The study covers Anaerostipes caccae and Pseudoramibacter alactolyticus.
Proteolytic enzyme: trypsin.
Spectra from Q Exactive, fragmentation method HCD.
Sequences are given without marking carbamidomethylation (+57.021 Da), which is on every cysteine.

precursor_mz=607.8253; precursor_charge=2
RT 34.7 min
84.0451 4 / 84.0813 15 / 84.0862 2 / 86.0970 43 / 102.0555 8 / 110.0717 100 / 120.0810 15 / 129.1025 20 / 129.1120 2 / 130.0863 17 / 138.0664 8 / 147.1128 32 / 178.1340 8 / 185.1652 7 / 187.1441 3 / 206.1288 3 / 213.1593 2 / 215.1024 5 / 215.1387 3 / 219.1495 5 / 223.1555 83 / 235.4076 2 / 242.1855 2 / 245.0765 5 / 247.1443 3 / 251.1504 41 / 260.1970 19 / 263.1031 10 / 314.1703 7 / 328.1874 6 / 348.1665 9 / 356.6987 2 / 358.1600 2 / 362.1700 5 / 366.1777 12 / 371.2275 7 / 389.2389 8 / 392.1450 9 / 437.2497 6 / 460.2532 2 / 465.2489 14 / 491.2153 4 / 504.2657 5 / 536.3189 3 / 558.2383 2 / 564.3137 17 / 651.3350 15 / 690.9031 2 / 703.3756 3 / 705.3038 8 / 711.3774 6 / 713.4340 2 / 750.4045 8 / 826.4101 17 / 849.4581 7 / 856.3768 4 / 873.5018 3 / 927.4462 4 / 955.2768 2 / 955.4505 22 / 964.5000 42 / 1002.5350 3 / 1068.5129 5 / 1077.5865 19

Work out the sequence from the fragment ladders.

The precursor, m/z 607.8253 with charge state 2+, has neutral mass 1213.636 Da.

y-ion series, C-terminus onward, starting at 19.018 (water plus a proton):
y1 147.1128: +128.0950 = K
y2 260.1970: +113.0842 = L/I
y3 389.2389: +129.0419 = E
y4 504.2657: +115.0268 = D
y5 651.3350: +147.0693 = F
y6 750.4045: +99.0695 = V
y8 964.5000: +214.0955 = possibly D + V (order not shown)
y9 1077.5865: +113.0865 = L/I
Step from the final y ion to the whole peptide (MH+): 137.06 = H

Reading the b ions from the N-terminus, with a proton (1.007) as the start:
b2 251.1504: +250.1431 = possibly H + L/I (order not shown)
b3 366.1777: +115.0273 = D
b4 465.2489: +99.0712 = V
b5 564.3137: +99.0648 = V
b6 711.3774: +147.0637 = F
b7 826.4101: +115.0327 = D
b8 955.4505: +129.0404 = E
Last b ion to MH+ minus water: 241.18 = possibly K + L/I (order not shown)

Answer: the peptide is HIDVVFDEIK, with calculated mass 1213.634 Da. Note that the steps do not separate L from I.

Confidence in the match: confident
Labelled peaks: 147.11: y(1), 260.20: y(2), 389.24: y(3), 504.27: y(4), 651.34: y(5), 750.40: y(6), 964.50: y(8), 1077.59: y(9), 251.15: b(2), 366.18: b(3), 465.25: b(4), 564.31: b(5), 711.38: b(6), 826.41: b(7), 955.45: b(8), 129.10: y(1)-H2O, 130.09: y(1)-NH3, 242.19: y(2)-H2O, 371.23: y(3)-H2O, 348.17: b(3)-H2O, 223.16: a(2), 437.25: a(4), 536.32: a(5), 215.10: int. DV, 219.15: int. VF-CO, 245.08: int. DE, 247.14: int. VF, 263.10: int. FD, 314.17: int. DVV, 328.19: int. IDV, 358.16: int. DEI, 362.17: int. VFD, 392.15: int. FDE, 491.22: int. VFDE, 84.05: Imm-E-H2O, 84.08: Imm-K-NH3, 86.10: Imm-L/I, 102.06: Imm-E, 110.07: Imm-H, 120.08: Imm-F